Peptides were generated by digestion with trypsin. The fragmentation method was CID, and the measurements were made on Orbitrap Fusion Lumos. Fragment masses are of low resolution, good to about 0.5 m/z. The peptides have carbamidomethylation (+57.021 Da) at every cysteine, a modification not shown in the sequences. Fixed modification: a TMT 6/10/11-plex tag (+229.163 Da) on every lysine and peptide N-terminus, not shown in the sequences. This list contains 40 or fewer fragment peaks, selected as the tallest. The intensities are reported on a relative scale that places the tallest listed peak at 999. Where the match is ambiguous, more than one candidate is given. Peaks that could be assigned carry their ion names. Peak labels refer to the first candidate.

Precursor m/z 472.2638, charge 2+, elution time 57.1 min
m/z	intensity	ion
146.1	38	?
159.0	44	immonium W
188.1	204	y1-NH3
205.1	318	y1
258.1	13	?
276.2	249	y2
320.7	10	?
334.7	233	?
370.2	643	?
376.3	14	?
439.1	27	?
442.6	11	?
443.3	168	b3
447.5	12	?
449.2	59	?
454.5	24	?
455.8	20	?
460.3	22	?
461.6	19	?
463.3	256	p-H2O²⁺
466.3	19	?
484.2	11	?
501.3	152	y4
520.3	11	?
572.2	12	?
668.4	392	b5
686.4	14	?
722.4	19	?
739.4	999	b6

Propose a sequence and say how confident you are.
  AAAPQAW (confidence 98%)

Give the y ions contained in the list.
y1, y2 and y4.